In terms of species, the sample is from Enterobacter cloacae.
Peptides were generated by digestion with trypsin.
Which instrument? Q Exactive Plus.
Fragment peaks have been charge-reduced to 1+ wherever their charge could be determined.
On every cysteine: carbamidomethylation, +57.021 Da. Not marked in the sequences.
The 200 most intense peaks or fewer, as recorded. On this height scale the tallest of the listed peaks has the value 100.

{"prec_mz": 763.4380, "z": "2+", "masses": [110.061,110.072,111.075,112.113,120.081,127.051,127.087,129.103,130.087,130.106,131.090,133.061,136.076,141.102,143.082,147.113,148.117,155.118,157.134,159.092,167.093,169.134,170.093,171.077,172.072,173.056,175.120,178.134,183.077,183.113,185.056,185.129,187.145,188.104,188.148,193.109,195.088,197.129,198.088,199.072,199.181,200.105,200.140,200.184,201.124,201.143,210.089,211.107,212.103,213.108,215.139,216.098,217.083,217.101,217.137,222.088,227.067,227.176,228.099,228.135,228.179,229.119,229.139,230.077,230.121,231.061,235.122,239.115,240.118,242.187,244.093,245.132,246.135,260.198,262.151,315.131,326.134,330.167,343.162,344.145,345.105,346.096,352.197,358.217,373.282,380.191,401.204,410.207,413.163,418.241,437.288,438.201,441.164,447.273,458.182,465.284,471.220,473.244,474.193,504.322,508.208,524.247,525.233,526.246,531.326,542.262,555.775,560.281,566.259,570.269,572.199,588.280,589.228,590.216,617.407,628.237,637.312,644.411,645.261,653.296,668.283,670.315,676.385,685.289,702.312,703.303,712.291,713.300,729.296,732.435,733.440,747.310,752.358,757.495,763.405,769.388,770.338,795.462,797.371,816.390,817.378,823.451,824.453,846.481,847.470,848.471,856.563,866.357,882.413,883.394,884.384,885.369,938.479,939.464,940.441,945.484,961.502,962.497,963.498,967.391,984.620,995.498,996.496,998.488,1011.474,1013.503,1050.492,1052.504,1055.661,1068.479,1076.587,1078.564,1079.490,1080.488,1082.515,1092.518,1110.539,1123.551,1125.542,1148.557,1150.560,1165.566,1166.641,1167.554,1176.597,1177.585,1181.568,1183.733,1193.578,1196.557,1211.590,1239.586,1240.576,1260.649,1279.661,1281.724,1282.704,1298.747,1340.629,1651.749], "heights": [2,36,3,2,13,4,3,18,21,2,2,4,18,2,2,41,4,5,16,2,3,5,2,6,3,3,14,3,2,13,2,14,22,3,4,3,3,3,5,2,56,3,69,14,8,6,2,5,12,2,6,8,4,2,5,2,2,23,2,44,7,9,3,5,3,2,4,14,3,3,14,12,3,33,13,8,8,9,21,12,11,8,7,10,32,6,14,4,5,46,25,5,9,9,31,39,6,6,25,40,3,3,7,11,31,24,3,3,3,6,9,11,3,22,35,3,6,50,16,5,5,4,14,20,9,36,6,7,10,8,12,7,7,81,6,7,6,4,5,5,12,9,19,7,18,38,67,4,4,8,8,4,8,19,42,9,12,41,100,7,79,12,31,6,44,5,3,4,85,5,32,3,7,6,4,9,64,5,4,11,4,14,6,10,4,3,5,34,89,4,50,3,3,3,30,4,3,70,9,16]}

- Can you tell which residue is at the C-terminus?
  That is arginine (R).

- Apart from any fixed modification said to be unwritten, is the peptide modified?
  Nope.

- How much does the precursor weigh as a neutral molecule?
  1524.861 Da, obtained as 2 × (m/z − 1.00728).

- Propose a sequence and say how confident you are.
  NLDQAQVILLGVSR
Probability: 0.99
Not ruled out: none

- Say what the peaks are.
  175.120 y1, 200.140 a2, 201.143 a2+i, 211.107 b2-NH3, 228.135 b2, 229.139 b2+i, 262.151 y2, 315.131 internal DQA, 326.134 b3-NH3, 343.162 b3, 418.241 y4, 471.220 b4, 524.247 b5-H2O, 525.233 b5-NH3, 531.326 y5, 542.262 b5, 644.411 y6, 653.296 b6-NH3, 670.315 b6, 752.358 b7-NH3, 757.495 y7, 769.388 b7, 856.563 y8, 984.620 y9, 1055.661 y10, 1281.724 y12-NH3, 1298.747 y12

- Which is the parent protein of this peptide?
  Putative phosphoenolpyruvate synthase regulatory protein (WP5S18C02_20130, A0A6S5JVP4), residues 147 to 160; number of other genes with the same peptide: 8.

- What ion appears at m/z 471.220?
  At m/z 471.220 the ion is b4, which denotes the first 4 residues (NLDQ), charge 1+.